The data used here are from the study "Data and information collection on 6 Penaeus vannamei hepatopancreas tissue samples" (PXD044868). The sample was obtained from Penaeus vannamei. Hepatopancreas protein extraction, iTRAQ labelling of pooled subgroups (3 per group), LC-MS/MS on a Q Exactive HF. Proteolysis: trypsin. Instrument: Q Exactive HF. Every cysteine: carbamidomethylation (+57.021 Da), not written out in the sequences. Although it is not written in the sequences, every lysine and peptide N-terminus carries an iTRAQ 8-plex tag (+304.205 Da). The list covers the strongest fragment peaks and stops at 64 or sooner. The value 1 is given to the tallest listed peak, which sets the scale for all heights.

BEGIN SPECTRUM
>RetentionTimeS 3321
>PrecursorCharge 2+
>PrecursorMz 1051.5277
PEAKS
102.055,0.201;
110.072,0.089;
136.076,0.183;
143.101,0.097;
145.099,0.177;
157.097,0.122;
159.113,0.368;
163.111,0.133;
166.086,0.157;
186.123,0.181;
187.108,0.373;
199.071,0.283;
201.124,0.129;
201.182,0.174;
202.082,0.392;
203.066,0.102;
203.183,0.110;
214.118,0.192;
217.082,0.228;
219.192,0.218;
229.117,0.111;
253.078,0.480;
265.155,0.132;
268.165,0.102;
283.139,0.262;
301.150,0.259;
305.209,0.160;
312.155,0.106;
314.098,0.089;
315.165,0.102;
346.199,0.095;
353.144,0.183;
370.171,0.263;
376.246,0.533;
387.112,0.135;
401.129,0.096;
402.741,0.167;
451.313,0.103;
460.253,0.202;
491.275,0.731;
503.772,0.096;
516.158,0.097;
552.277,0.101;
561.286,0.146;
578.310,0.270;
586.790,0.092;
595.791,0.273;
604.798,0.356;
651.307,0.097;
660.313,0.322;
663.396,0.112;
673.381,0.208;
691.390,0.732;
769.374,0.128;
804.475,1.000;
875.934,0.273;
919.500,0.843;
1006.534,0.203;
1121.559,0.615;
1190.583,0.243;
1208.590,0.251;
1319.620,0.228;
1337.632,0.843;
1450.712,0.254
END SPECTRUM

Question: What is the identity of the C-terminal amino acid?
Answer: Phenylalanine (F).

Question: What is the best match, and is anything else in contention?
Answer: ADSLLDSDSELSNVSVF (99%)

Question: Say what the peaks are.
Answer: 166.086 y1; 265.155 y2; 376.246 b1; 491.275 b2; 578.310 b3; 691.390 b4; 804.475 b5; 919.500 b6; 1006.534 b7; 1121.559 b8; 1208.590 b9; 1337.632 b10; 1450.712 b11; 673.381 b4-H2O; 1190.583 b9-H2O; 1319.620 b10-H2O; 663.396 a4; 159.113 internal VS-CO; 186.123 internal NV-CO; 187.108 internal VS; 199.071 internal SE-H2O; 201.124 internal SL; 202.082 internal SN; 203.066 internal DS; 214.118 internal NV; 217.082 internal SE; 229.117 internal LD; 283.139 internal SNV-H2O; 301.150 internal SNV; 315.165 internal LSN; 102.055 imm E; 305.209 intact tag

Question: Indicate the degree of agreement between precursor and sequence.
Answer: Calculated m/z: 1051.5258; error: +1.8 ppm.

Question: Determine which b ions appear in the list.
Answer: b1, b2, b3, b4, b5, b6, b7, b8, b9, b10 and b11.

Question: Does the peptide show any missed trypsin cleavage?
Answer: None were missed.